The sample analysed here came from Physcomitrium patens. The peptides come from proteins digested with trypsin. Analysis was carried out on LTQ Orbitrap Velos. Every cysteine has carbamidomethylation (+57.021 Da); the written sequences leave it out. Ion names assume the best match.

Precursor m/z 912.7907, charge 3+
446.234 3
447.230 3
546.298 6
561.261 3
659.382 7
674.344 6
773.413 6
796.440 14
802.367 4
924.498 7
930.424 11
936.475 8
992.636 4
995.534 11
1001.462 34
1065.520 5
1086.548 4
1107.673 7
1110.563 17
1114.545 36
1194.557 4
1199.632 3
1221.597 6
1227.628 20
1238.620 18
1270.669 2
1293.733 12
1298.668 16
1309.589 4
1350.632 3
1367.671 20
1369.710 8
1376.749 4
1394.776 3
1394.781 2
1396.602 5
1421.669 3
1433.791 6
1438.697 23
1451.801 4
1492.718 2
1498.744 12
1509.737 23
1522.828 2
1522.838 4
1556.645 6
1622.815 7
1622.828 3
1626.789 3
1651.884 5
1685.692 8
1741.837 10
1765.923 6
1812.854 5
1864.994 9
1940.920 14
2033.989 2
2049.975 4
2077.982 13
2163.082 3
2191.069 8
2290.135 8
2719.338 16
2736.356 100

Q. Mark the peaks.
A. 447.230 (y(4)), 546.298 (y(5)), 659.382 (y(6)), 796.440 (y(7)), 802.367 (b(8)), 924.498 (y(8)), 930.424 (b(9)), 995.534 (y(9)), 1001.462 (b(10)), 1086.548 (a(11)), 1110.563 (y(10)), 1114.545 (b(11)), 1199.632 (a(12)), 1221.597 (y(11)-NH3), 1227.628 (b(12)), 1238.620 (y(11)), 1270.669 (a(13)), 1298.668 (b(13)), 1350.632 (y(12)-NH3), 1367.671 (y(12)), 1369.710 (b(14)), 1421.669 (y(13)-NH3), 1438.697 (y(13)), 1492.718 (y(14)-NH3), 1498.744 (b(15)), 1509.737 (y(14)), 1622.828 (y(15)), 1626.789 (b(16)), 1741.837 (b(17)), 1812.854 (b(18)), 1940.920 (b(19)), 2077.982 (b(20)), 2163.082 (a(21)), 2191.069 (b(21)), 2290.135 (b(22)), 2736.356 (precursor)

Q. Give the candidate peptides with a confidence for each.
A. {"[Acetyl]-SSSDRGGIQALLAAEQDAQHIVSNAR": 0.99}